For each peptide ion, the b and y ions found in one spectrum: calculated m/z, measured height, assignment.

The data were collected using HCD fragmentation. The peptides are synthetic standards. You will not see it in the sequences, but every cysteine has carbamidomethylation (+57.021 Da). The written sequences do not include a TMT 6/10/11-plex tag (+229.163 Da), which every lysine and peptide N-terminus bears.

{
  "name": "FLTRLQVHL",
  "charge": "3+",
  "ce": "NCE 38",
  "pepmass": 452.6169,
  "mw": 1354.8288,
  "Mz": [132.102,269.161,368.229,374.239,377.239,430.781,490.323,494.811,544.345,591.370,609.372,612.874,860.556,988.614,1087.682],
  "RelativeIntensity": [0.08,0.17,0.01,0.16,0.12,0.08,0.10,1.00,0.22,0.03,0.01,0.07,0.01,0.04,0.01],
  "ann": ["y1","y2","y3","b4²⁺","b1","b5²⁺","b2","b6²⁺","b7²⁺","b3","y5","b8²⁺","b5","b6","b7"]
}

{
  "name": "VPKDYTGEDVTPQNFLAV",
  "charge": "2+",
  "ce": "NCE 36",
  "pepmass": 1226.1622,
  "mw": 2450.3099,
  "Mz": [189.123,302.207,329.239,426.291,732.393,781.927,783.549,788.430,832.451,880.977,889.478,898.576,945.006,988.546,1002.028,1062.047,1075.562,1132.104,1162.687,1219.709,1348.751,1463.778,1562.847,1663.894],
  "RelativeIntensity": [0.02,0.02,0.53,0.01,1.00,0.40,0.07,0.08,0.67,0.06,0.06,0.32,0.16,0.04,0.27,0.05,0.13,0.02,0.05,0.02,0.05,0.25,0.11,0.13],
  "ann": ["y2","y3","b1","b2","b9²⁺","b10²⁺","b3","y7","b11²⁺","b12²⁺","y8","b4","b13²⁺","y9","b14²⁺","y17²⁺","b15²⁺","b16²⁺","b6","b7","b8","b9","b10","b11"]
}

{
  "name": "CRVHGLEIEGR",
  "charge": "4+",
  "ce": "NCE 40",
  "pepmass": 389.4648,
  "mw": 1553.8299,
  "Mz": [175.119,232.140,261.481,273.655,280.488,323.189,361.183,389.219,390.201,391.718,420.229,474.267,476.771,505.275,541.292,546.302,603.310,645.370,839.451],
  "RelativeIntensity": [0.54,0.90,0.20,0.54,0.03,0.10,0.78,0.02,0.12,0.58,1.00,0.25,0.17,0.02,0.10,0.08,0.07,0.08,0.05],
  "ann": ["y1","y2","b4³⁺","b2²⁺","b5³⁺","b3²⁺","y3","y10³⁺","b1","b4²⁺","b5²⁺","y4","b6²⁺","y9²⁺","b7²⁺","b2","y5","b3","b5"]
}